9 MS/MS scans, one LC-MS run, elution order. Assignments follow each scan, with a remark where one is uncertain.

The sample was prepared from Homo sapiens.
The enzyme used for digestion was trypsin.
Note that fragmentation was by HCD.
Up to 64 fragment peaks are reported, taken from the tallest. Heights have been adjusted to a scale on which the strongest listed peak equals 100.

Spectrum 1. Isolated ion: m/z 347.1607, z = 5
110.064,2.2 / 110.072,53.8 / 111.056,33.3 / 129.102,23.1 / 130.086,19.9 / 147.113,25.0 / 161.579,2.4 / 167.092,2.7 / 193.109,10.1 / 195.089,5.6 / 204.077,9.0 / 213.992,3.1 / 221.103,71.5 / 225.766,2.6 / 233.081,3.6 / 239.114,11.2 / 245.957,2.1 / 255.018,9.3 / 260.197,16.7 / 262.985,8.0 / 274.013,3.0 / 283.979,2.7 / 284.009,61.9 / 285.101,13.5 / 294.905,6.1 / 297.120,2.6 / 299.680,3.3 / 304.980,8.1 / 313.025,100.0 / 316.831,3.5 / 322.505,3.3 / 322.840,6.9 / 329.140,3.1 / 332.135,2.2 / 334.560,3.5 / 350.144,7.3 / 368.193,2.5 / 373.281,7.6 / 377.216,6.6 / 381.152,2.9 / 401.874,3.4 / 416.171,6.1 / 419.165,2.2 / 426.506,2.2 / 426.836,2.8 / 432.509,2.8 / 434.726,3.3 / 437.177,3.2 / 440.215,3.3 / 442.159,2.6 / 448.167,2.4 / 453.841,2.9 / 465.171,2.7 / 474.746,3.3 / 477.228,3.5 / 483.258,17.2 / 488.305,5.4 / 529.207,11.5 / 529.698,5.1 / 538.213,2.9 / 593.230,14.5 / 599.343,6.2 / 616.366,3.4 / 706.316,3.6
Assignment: HM(+15.99)EDTHPDHQDILK
Confidence in the match: very high
Ions assigned:
221.103 b2-CH4SO
110.072 imm. H
147.113 y1
129.102 y1-H2O
130.086 y1-NH3
483.258 y8++
260.197 y2
593.230 internal-PDHQD
285.101 b2
373.281 y3
350.144 b3-CH4SO
377.216 y6++
599.343 y5-NH3
488.305 y4
706.316 internal-PDHQDI
401.874 y10+++
616.366 y5
322.505 y8+++
474.746 y8-NH3++
440.215 y11+++
434.726 y7++
299.680 y5-H2O++
381.152 internal-DHQ
453.841 b11+++
465.171 b4-CH4SO
368.193 y9+++

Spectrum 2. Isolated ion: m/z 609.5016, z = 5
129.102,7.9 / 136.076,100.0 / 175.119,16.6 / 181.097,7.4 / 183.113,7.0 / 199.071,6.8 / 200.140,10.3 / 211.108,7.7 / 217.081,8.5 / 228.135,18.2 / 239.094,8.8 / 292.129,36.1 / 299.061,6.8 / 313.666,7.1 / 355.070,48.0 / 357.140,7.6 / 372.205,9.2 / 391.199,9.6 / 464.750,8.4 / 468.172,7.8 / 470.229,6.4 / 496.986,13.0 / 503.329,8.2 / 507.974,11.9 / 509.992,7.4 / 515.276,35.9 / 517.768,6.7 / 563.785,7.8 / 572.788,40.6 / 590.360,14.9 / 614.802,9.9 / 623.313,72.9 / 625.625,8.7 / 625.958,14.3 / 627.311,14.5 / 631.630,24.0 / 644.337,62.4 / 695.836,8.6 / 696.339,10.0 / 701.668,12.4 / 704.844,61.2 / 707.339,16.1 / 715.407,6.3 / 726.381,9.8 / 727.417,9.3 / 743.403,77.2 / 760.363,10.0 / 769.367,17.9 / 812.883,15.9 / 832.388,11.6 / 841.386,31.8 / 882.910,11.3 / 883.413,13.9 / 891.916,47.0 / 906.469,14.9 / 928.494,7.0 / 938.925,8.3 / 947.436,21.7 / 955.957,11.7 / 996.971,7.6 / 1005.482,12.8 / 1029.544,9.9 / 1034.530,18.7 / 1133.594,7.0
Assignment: KQATTNVYQVQTGSEYTDTSNHSSLKR
Confidence in the match: very high
Ions assigned:
136.076 imm. Y
743.403 b7
623.313 y11++
644.337 b6
704.844 y12++
891.916 y16++
572.788 y10++
292.129 internal-YQ
515.276 y9++
841.386 y15++
947.436 y17-NH3++
1034.530 b9
228.135 internal-QV
769.367 y13++
175.119 y1
812.883 y14++
590.360 y5
906.469 b8
627.311 b6-NH3
883.413 y16-NH3++
1005.482 y18++
955.957 y17++
832.388 y15-H2O++
882.910 y16-H2O++
200.140 y3-NH3++
696.339 y12-NH3++
760.363 y13-H2O++
614.802 y11-NH3++
1029.544 y9
726.381 b7-NH3
391.199 internal-VYQ
727.417 y6
372.205 b7++
695.836 y12-H2O++
217.081 internal-SE
464.750 y8++
503.329 y4
563.785 y10-H2O++
996.971 y18-NH3++
313.666 b6-H2O++
928.494 y8
1133.594 b10
199.071 internal-SE-H2O
517.768 b9++
470.229 y12+++
715.407 a7

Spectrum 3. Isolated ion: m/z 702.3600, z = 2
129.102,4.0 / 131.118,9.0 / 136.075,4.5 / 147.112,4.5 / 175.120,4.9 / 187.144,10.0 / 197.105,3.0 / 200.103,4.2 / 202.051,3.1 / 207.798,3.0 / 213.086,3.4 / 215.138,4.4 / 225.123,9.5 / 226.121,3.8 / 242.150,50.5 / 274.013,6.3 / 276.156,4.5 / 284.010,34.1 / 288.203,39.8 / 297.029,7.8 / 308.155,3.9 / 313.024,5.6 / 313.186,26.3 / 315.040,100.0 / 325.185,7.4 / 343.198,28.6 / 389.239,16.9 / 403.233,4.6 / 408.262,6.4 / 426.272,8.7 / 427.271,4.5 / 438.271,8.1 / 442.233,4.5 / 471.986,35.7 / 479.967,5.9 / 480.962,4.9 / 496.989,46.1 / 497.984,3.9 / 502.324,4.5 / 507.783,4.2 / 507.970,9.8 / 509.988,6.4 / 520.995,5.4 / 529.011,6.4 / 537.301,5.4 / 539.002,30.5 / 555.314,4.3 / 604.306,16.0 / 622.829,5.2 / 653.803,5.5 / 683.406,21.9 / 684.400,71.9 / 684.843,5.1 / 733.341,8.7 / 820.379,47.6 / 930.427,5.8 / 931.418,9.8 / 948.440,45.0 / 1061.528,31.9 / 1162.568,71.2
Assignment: LQTLQSENSN(+0.98)LR
Confidence in the match: very high
Ions assigned:
1162.568 y10
242.150 b2
820.379 y7
948.440 y8
288.203 y2
1061.528 y9
343.198 b3
604.306 y5
187.144 internal-TL-CO
931.418 y8-NH3
225.123 b2-NH3
733.341 y6
438.271 b4-H2O
325.185 b3-H2O
930.427 y8-H2O
175.120 y1
403.233 y3
215.138 internal-TL

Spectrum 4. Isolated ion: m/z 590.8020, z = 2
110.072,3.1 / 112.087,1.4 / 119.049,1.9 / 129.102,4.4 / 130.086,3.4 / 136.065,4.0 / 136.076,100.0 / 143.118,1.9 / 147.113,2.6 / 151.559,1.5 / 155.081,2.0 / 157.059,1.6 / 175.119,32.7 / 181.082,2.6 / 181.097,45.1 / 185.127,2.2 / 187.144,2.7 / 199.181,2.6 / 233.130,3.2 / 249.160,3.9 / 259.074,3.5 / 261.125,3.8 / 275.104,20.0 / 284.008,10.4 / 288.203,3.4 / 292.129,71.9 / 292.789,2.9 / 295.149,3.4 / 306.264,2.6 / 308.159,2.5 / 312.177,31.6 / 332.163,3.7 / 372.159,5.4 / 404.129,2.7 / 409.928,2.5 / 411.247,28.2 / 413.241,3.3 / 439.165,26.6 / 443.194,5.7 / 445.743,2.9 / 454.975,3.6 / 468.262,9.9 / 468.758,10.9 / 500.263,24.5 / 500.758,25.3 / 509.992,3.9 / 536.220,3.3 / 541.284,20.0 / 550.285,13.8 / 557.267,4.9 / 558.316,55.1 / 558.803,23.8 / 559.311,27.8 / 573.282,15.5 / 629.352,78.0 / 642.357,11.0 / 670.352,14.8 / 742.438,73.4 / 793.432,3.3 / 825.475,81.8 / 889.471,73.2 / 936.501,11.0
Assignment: YQM(+15.99)LAFVHR
Confidence in the match: very high
Ions assigned:
136.076 imm. Y
825.475 y7-CH4SO
629.352 y5
742.438 y6
889.471 y7
292.129 b2
558.316 y4
175.119 y1
312.177 y2
411.247 y3
439.165 b3
500.758 y8-NH3++
558.803 prec-CH4SO++
275.104 b2-NH3
541.284 y4-NH3
261.125 internal-M(+15.99)L
332.163 internal-M(+15.99)LA
295.149 y2-NH3
233.130 internal-M(+15.99)L-CO
110.072 imm. H
185.127 internal-LA
112.087 imm. R-NH3

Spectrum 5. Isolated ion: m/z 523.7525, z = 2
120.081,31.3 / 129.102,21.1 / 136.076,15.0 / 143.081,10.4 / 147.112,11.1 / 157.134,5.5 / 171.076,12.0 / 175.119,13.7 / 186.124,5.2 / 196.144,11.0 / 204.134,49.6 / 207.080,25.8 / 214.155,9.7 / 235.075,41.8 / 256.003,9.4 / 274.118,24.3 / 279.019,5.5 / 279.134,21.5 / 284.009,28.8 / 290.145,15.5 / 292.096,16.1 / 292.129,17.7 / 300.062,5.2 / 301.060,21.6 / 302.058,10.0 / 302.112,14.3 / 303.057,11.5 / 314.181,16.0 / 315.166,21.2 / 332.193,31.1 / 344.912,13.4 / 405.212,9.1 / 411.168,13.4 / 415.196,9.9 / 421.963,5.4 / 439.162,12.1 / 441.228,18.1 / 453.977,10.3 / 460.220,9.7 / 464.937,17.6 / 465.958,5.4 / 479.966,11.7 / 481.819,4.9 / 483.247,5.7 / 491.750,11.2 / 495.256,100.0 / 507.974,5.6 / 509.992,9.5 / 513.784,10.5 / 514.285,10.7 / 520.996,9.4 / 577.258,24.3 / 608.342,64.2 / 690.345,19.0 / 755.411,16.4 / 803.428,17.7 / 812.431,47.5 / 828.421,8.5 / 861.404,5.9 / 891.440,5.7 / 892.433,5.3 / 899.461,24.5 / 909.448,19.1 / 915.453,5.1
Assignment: M(+15.99)SGFIYQGK
Confidence in the match: very high
Ions assigned:
495.256 y4
608.342 y5
204.134 y2
812.431 y7
235.075 b2
120.081 imm. F
332.193 y3
207.080 a2
899.461 y8
315.166 y3-NH3
129.102 y1-H2O
441.228 y8-H2O++
292.129 internal-YQ
755.411 y6
292.096 b3
314.181 y3-H2O
136.076 imm. Y
411.168 a4
439.162 b4
171.076 b2-CH4SO
491.750 prec-CH4SO++
147.112 y1
405.212 internal-IYQ
186.124 y2-H2O

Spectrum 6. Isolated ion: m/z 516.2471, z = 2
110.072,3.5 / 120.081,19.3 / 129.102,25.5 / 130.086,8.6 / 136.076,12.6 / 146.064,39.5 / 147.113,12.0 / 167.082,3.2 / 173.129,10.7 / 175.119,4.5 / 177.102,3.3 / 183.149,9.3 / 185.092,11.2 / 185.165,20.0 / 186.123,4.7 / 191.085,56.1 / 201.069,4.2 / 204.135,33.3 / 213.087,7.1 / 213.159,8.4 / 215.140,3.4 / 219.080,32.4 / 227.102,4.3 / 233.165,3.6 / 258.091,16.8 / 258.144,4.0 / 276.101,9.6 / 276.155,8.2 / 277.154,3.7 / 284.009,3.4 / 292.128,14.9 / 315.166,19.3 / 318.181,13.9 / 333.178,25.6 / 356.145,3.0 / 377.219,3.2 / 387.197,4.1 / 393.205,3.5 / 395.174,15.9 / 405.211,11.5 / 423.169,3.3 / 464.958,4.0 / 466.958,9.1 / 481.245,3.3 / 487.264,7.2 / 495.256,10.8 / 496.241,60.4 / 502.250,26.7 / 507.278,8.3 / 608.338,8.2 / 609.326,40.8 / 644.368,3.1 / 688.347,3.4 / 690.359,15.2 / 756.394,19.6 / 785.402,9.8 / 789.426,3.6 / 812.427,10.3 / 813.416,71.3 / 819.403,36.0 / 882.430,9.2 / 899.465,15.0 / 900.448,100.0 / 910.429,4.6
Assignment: MSGFIYQ(+0.98)GK
Confidence in the match: very high
Ions assigned:
900.448 y8
813.416 y7
496.241 y4
191.085 a2
609.326 y5
204.135 y2
219.080 b2
333.178 y3
129.102 y1-H2O
756.394 y6
120.081 imm. F
315.166 y3-H2O
258.091 b3-H2O
395.174 a4
292.128 internal-SGF
318.181 internal-GFI
136.076 imm. Y
147.113 y1
405.211 internal-SGFI
276.101 b3
882.430 y8-H2O
130.086 y1-NH3
186.123 y2-H2O
201.069 b2-H2O
277.154 internal-IY
423.169 b4
481.245 internal-GFIY

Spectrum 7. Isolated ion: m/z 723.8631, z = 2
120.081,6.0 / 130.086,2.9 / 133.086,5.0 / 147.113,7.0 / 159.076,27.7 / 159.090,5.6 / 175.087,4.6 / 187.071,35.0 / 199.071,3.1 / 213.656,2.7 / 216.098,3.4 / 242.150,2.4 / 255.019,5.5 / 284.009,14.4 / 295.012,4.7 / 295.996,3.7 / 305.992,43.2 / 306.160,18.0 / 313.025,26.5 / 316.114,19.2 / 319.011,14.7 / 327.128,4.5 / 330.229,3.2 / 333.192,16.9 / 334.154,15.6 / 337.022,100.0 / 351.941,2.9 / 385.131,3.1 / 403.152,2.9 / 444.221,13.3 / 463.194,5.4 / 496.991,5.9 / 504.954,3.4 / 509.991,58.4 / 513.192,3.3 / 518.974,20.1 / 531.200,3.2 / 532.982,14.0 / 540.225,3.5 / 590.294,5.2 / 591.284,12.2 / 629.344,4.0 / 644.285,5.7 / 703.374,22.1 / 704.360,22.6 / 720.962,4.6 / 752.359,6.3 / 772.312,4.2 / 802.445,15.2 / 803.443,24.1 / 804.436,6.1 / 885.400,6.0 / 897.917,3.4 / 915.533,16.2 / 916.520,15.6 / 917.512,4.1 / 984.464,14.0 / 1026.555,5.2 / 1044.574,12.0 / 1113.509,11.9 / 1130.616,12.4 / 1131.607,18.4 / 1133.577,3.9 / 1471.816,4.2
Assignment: DAESQLVLQ(+0.98)EWK
Confidence in the match: moderate
Competing matches: DAESQLVLQEWK at M+1 [very low]
Ions assigned for the first candidate:
187.071 b2
159.076 a2
704.360 y5
316.114 b3
1131.607 y9
333.192 y2
916.520 y7
444.221 y3-H2O
591.284 y4
1044.574 y8
147.113 y1
644.285 b6
159.090 imm. W
1026.555 y8-H2O
513.192 b5-H2O
531.200 b5
385.131 b4-H2O
130.086 y1-NH3
403.152 b4

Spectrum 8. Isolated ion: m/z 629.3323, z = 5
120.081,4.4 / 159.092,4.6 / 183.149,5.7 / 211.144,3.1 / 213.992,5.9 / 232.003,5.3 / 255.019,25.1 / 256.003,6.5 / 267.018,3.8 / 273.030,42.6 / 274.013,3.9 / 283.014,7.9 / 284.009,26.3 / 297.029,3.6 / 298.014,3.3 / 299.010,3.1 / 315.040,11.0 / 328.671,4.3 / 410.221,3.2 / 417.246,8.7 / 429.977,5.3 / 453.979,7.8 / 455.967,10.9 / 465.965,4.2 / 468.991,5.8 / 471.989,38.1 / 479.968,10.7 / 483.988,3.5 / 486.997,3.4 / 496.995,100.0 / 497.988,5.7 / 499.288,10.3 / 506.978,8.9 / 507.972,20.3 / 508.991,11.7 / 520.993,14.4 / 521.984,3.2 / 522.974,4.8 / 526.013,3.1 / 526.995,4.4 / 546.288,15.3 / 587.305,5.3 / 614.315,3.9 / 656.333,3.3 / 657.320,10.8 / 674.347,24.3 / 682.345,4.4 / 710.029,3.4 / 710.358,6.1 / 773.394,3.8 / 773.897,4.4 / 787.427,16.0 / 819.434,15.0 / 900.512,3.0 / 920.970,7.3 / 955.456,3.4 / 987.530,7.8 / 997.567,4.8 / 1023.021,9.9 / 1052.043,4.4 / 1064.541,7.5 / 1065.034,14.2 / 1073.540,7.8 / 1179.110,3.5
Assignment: TPLQHELPAWSERPPTFGTPLLQEAQAK
Confidence in the match: high
Ions assigned:
674.347 y6
787.427 y7
546.288 y5
819.434 b7
1065.034 b19-NH3++
657.320 y6-NH3
499.288 y9++
1023.021 b18++
417.246 y4
987.530 b9
1073.540 b19++
1064.541 b19-H2O++
920.970 b16++
587.305 b10++
997.567 y9
159.092 imm. W
773.897 b13++ iso1
682.345 b18+++
120.081 imm. F
328.671 y6-H2O++
614.315 b16+++
773.394 b13++
656.333 y6-H2O
410.221 b7++
900.512 y8

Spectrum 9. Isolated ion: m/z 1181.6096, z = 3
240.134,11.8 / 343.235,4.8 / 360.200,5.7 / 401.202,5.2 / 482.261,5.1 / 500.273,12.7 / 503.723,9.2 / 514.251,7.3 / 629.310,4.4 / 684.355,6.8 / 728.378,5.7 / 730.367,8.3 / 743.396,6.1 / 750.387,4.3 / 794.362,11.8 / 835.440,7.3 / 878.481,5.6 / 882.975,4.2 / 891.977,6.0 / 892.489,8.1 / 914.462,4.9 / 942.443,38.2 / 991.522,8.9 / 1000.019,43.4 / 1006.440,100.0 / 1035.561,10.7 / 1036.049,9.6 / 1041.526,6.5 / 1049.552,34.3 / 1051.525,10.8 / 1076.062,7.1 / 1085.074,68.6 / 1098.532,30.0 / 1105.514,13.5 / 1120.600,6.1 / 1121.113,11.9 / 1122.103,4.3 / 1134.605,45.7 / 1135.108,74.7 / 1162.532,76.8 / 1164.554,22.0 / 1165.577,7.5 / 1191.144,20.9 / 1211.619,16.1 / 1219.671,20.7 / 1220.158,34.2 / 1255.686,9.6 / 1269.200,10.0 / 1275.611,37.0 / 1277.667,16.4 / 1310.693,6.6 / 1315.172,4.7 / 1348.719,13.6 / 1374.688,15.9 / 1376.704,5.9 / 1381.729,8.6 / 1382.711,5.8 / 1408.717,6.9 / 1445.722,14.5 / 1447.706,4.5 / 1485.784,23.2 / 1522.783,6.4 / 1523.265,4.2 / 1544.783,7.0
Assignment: VSALEVEWHLLAHPSITDVAVIGVPDM(+15.99)TWGQR
Confidence in the match: very high
Ions assigned:
1006.440 y8
1162.532 y10
1135.108 b21++ iso1
1085.074 b20++
1134.605 b21++
1000.019 b18++
942.443 y8-CH4SO
1275.611 y11
1049.552 b19++
1098.532 y10-CH4SO
1485.784 b13
1191.144 b22++
1219.671 b23++
1277.667 b11
1211.619 y11-CH4SO
1374.688 y12
1445.722 y13
1348.719 b12
1105.514 y9
500.273 b5
240.134 b3-H2O
794.362 y6
1051.525 b9
1269.200 b24++
503.723 y8++
1381.729 y13-CH4SO
730.367 y6-CH4SO
835.440 b15++
514.251 internal-PSITD
1076.062 b20-H2O++
1544.783 y14
1310.693 y12-CH4SO
743.396 b13++
891.977 b16++
360.200 y3
728.378 b7
401.202 internal-SALE
482.261 b5-H2O
914.462 b8
1315.172 y24++
629.310 y5-H2O
882.975 b16-H2O++